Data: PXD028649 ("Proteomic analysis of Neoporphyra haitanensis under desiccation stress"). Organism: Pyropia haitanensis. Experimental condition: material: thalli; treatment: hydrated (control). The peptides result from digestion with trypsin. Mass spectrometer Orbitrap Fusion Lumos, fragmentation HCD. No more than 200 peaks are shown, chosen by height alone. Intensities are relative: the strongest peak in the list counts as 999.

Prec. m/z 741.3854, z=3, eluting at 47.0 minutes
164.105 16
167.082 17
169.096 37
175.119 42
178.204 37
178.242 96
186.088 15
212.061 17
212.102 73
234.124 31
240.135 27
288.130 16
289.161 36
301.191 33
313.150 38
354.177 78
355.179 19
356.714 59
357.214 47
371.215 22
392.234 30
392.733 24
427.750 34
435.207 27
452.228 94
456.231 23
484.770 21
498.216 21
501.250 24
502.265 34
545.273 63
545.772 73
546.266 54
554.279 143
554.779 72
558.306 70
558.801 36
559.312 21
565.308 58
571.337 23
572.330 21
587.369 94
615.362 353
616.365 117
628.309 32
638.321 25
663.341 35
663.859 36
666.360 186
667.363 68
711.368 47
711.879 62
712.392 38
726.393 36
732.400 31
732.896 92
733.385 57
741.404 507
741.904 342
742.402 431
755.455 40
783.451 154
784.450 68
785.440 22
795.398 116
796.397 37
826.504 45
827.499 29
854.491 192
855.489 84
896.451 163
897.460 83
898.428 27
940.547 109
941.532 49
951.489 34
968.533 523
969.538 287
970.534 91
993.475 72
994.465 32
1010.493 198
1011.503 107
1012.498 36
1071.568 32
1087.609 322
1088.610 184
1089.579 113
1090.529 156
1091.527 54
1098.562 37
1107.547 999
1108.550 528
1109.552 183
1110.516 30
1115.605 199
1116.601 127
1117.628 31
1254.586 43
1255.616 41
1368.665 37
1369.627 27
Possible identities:
- RFPTLPAANFPNTETLYNR	0.99
PTMs: none | Chemical formula: C101H152N28O29 | Precursor mass error: +2.9 ppm | Bond coverage: 14 of 18 | Neutral mass: 2221.134 Da
Identified fragments: internal PA = 169.096; y1 = 175.119; internal AN = 186.088; internal PN = 212.102; internal PAA = 240.135; y2 = 289.161; internal PNT = 313.150; internal PAAN = 354.177; internal PAAN 13C = 355.179; b6 2+ = 356.714; b6 2+ 13C = 357.214; b7 2+ = 392.234; b7 2+ 13C = 392.733; b8 2+ = 427.750; y3-NH3 = 435.207; y3 = 452.228; b9 2+ = 484.770; internal PAANF = 501.250; y9-H2O 2+ = 545.273; y9-NH3 2+ = 545.772; y9 2+ = 554.279; y9 2+ 13C = 554.779; b10 2+ = 558.306; y4 = 565.308; a5 = 587.369; b5 = 615.362; b5 13C = 616.365; b12 2+ = 663.859; y5 = 666.360; y5 13C = 667.363; a7 = 755.455; b7 = 783.451; b7 13C = 784.450; y6 = 795.398; y6 13C = 796.397; b8 = 854.491; b8 13C = 855.489; y7 = 896.451; y7 13C = 897.460; a9 = 940.547; y17-NH3 2+ = 951.489; b9 = 968.533; b9 13C = 969.538; b9 13C2 = 970.534; y8-NH3 = 993.475; y8 = 1010.493; y8 13C = 1011.503; y8 13C2 = 1012.498; a10 = 1087.609; a10 13C = 1088.610; y9-NH3 = 1090.529; y9-NH3 13C = 1091.527; b10-NH3 = 1098.562; y9 = 1107.547; y9 13C = 1108.550; y9 13C2 = 1109.552; b10 = 1115.605; b10 13C = 1116.601; y11 = 1368.665